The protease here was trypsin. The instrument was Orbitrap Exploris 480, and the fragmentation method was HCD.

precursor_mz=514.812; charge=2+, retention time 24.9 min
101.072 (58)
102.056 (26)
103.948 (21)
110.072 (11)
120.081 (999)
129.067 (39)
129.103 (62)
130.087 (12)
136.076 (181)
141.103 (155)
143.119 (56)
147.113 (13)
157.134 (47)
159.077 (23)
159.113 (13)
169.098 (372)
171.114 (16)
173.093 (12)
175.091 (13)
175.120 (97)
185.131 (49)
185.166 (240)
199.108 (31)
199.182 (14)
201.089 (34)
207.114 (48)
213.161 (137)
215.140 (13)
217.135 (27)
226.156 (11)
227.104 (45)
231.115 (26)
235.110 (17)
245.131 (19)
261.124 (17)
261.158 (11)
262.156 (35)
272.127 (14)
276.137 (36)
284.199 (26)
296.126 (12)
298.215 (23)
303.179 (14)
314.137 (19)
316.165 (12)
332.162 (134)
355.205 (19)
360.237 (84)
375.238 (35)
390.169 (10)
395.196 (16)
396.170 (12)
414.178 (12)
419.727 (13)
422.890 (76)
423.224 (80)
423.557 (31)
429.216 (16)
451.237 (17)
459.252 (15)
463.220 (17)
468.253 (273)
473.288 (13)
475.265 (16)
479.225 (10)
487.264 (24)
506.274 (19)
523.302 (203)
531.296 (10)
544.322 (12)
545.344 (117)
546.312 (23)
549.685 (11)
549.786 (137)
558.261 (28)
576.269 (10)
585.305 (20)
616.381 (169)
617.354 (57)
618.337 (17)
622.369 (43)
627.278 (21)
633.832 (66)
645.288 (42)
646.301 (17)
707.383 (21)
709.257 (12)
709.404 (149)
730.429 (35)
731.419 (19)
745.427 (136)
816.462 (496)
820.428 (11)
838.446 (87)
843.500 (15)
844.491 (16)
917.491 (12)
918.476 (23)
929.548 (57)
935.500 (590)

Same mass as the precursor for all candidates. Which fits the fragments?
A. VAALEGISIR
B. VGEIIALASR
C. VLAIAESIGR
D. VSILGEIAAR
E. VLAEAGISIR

Selected: E, VLAEAGISIR.

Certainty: 99%
Identified fragments:
* 175.12 = y1
* 375.24 = y3
* 545.34 = y5
* 616.38 = y6
* 745.43 = y7
* 816.46 = y8
* 929.55 = y9
* 213.16 = b2
* 284.20 = b3
* 185.17 = a2
* 272.13 = AEA internal
* 102.06 = immonium E
Probably mixed in: GAFPAYPESVYGKR [z=3] - b2 129.07, b3 276.14, y3 360.24, y4 523.30, y5 622.37, y6 709.40, y7 838.45, y8 935.50